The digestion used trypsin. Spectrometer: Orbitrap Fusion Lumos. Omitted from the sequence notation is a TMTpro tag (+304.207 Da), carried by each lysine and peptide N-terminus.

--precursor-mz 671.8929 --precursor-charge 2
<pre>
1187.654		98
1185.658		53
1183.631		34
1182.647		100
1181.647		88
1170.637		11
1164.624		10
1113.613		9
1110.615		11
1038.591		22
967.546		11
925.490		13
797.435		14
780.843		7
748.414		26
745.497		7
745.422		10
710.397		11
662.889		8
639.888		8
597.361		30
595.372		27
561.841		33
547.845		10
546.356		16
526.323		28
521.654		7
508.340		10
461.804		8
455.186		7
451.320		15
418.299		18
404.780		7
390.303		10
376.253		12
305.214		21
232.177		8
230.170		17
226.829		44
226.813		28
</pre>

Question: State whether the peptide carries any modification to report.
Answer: No reportable modification.

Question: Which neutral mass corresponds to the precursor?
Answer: Evaluating 2 × (m/z − 1.00728) gives 1341.771 Da.

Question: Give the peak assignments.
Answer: 451.320 -> y1, 508.340 -> y2, 595.372 -> y3, 710.397 -> y4, 797.435 -> y5, 925.490 -> y6, 418.299 -> b1, 546.356 -> b2, 748.414 -> b4, 390.303 -> a1, 662.889 -> prec-H2O(2+), 305.214 -> cleaved tag

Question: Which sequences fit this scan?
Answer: LQSDSGK
Reliability: almost certain

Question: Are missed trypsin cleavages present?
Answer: Zero missed sites.

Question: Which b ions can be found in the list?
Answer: b1, b2 and b4.

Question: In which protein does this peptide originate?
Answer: Tetratricopeptide repeat protein (Bd3409, Q6MHX5), residues 822 to 828.

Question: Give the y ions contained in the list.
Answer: y1, y2, y3, y4, y5 and y6.